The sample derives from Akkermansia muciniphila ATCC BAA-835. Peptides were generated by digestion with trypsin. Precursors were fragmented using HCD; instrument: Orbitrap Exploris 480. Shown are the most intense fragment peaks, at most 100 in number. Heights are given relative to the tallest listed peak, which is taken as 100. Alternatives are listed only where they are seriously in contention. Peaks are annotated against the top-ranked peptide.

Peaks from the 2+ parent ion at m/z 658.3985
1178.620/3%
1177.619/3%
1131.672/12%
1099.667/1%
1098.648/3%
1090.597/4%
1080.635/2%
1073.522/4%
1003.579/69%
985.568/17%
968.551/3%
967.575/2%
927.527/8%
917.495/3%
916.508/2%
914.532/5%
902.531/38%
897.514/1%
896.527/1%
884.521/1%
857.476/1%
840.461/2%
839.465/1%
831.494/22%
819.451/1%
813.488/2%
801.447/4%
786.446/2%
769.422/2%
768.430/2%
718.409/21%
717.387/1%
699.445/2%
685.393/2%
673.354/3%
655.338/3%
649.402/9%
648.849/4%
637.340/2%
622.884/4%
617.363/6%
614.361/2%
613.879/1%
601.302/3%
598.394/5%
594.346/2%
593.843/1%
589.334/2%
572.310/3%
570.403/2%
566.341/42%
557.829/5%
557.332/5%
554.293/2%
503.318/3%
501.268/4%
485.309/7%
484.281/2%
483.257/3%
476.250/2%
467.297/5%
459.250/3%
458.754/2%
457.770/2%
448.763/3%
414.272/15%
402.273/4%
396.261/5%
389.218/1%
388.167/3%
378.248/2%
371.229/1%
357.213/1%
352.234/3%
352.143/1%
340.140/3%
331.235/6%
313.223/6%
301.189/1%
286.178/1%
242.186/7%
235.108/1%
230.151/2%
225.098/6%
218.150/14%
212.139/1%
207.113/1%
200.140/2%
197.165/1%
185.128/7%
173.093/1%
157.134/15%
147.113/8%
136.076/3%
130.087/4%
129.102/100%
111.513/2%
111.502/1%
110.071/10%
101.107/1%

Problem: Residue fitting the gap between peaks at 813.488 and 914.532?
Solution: It works out to 101.044, which fits threonine (T) (residue mass 101.048).

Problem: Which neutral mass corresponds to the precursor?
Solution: Result 1314.782 Da; calc: (m/z − 1.00728) × 2.

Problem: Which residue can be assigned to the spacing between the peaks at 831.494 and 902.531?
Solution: Gap 71.037: alanine (A), residue mass 71.037.

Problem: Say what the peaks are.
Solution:
  101.107 Imm-K
  129.102 y1-H2O
  130.087 y1-NH3
  147.113 y1
  157.134 a2
  173.093 internal TA
  185.128 b2
  200.140 y2-H2O
  212.139 internal KT-H2O
  218.150 y2
  230.151 internal KT
  242.186 internal LK
  286.178 internal TAL
  301.189 internal KTA
  313.223 b3
  331.235 y3
  357.213 internal TAIA
  396.261 b4-H2O
  402.273 y4
  414.272 b4
  448.763 b9-H2O^2
  457.770 b9^2
  467.297 b5-H2O
  484.281 b10-H2O^2
  485.309 b5
  503.318 y5
  557.332 y11-H2O^2
  557.829 y11-NH3^2
  566.341 y11^2
  598.394 b6
  613.879 y12-H2O^2
  617.363 y6
  622.884 y12^2
  649.402 parent-H2O^2
  699.445 b7
  718.409 y7
  813.488 b8
  831.494 y8
  884.521 y9-H2O
  896.527 b9-H2O
  902.531 y9
  914.532 b9
  985.568 b10
  1003.579 y10
  1080.635 b11-H2O
  1098.648 b11
  1131.672 y11

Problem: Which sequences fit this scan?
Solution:
  ALKTALTNTAIAK (90%)

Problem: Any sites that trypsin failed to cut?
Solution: 1 left uncut: after K3.

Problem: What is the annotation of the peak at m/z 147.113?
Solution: The peak at m/z 147.113 is y1: the last residue (K), charge 1+.